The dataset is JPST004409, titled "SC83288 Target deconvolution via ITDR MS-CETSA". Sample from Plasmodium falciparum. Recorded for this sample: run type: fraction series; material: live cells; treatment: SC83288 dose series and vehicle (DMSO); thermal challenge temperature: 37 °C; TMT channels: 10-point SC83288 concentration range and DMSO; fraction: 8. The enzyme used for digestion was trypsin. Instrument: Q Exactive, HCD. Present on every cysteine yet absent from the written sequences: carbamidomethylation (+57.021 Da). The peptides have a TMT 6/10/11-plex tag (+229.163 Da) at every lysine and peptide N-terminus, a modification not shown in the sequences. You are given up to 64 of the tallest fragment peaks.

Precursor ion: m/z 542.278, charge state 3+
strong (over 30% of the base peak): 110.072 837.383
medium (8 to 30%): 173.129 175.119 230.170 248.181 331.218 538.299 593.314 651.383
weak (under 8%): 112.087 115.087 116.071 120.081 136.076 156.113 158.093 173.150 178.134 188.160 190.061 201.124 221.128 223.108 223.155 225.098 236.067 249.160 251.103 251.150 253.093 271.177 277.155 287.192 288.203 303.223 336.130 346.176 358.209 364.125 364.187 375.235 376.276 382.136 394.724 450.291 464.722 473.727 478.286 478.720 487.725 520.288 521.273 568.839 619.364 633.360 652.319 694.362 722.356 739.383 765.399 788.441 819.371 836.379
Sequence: TFDEDHLYSIR 99%
Elemental formula: C70[13C]4H110N17[15N]O23 | Matched intensity: 87% | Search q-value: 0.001 | Precursor neutral mass: 1623.812 Da | Residues whose order the peaks leave open: none
Fragment annotation: [(110.072, "H immonium"), (112.087, "R-NH3 immonium"), (120.081, "F immonium"), (136.076, "Y immonium"), (158.093, "y1-NH3"), (173.129, "SI-CO internal"), (175.119, "y1"), (201.124, "SI internal"), (223.108, "YS-CO internal"), (223.155, "HL-CO internal"), (225.098, "DH-CO internal"), (230.170, "cleaved tag"), (249.160, "LY-CO internal"), (251.103, "YS internal"), (251.150, "HL internal"), (253.093, "DH internal"), (271.177, "y2-NH3"), (277.155, "LY internal"), (288.203, "y2"), (303.223, "a1"), (331.218, "b1"), (346.176, "LYS-H2O internal"), (358.209, "y3-NH3"), (364.125, "EDH-H2O internal"), (364.187, "LYS internal"), (375.235, "y3"), (382.136, "EDH internal"), (394.724, "y6^2+"), (450.291, "a2"), (478.286, "b2"), (478.720, "b6-H2O^2+"), (487.725, "b6^2+"), (520.288, "y4-H2O"), (521.273, "y4-NH3"), (538.299, "y4"), (593.314, "b3"), (651.383, "y5"), (694.362, "a4"), (722.356, "b4"), (788.441, "y6"), (819.371, "b5-H2O"), (837.383, "b5")]